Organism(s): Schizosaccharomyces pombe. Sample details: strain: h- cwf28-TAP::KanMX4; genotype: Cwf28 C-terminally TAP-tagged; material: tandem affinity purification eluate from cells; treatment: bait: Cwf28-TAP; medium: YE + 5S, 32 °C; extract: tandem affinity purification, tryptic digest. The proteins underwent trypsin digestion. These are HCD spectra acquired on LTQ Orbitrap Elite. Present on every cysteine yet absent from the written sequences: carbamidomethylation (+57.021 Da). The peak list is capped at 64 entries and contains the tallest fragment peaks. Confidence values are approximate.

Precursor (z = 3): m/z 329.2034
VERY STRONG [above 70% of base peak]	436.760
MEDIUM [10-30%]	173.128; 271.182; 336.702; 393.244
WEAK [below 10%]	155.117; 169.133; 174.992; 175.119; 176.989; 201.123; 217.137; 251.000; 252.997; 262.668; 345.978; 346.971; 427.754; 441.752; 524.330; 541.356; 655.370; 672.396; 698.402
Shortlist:
1. LSIMPIRR	very strong, 99%
Modified residues: none | Matched intensity: 85% | Source protein: Small ribosomal subunit protein uS5 (rps2, O74892) | Species: Schizosaccharomyces pombe | Order not shown by the fragments: P5-R7
Interpreted peaks: y1 +R at 175.119, y4 +PIR at 541.356, y4^2+ at 271.182, y5 +M at 672.396, y5^2+ at 336.702, y6^2+ +I at 393.244, y7^2+ +S at 436.760, b2 +LS at 201.123, y4-NH3 at 524.330, y4-NH3^2+ at 262.668, y5-NH3 at 655.370, y7-H2O^2+ at 427.754, a2 at 173.128